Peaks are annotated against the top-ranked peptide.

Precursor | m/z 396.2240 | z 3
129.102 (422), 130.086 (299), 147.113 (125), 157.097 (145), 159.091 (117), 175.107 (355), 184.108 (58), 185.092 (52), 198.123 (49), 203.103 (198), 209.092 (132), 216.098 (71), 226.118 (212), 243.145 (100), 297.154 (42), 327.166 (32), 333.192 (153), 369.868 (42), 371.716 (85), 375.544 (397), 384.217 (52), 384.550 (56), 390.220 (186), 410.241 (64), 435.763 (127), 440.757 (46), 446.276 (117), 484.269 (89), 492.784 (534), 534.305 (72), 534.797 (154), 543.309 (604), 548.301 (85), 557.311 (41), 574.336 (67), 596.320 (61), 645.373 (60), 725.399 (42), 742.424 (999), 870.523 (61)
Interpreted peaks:
* 147.113 = y1
* 333.192 = y2
* 446.276 = y3
* 574.336 = y4
* 645.373 = y5
* 742.424 = y6
* 371.716 = y6++
* 870.523 = y7
* 435.763 = y7++
* 492.784 = y8++
* 543.309 = y9++
* 203.103 = b2
* 129.102 = y1-H2O
* 130.086 = y1-NH3
* 557.311 = y4-NH3
* 725.399 = y6-NH3
* 484.269 = y8-NH3++
* 534.305 = y9-H2O++
* 534.797 = y9-NH3++
* 185.092 = b2-H2O
* 175.107 = a2
* 390.220 = precursor-H2O+++
* 216.098 = TN internal
* 243.145 = NK internal
* 297.154 = PAQ internal
* 410.241 = PAQL internal
* 596.320 = PAQLW internal
* 159.091 = immonium W
Rank 1: TTNKPAQLWK [0.99]
Precursor mass error: -0.4 ppm | Backbone bonds with an ion: 9 of 9 | Species: Schizosaccharomyces pombe | Measured neutral mass: 1185.650 Da | Order taken from the database: none

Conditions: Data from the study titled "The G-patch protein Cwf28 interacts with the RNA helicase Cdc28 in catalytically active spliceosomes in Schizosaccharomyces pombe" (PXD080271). The origin of the sample is Schizosaccharomyces pombe. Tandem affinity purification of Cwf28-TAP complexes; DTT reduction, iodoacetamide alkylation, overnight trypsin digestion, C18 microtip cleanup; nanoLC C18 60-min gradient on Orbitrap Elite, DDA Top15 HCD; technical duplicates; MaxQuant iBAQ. Recorded for this sample: strain: h- cwf28-TAP::KanMX4; genotype: Cwf28 C-terminally TAP-tagged; material: tandem affinity purification eluate from cells; treatment: bait: Cwf28-TAP; medium: YE + 5S, 32 °C; extract: tandem affinity purification, tryptic digest. Proteins were proteolysed with trypsin. Instrument and fragmentation method: LTQ Orbitrap Elite, HCD.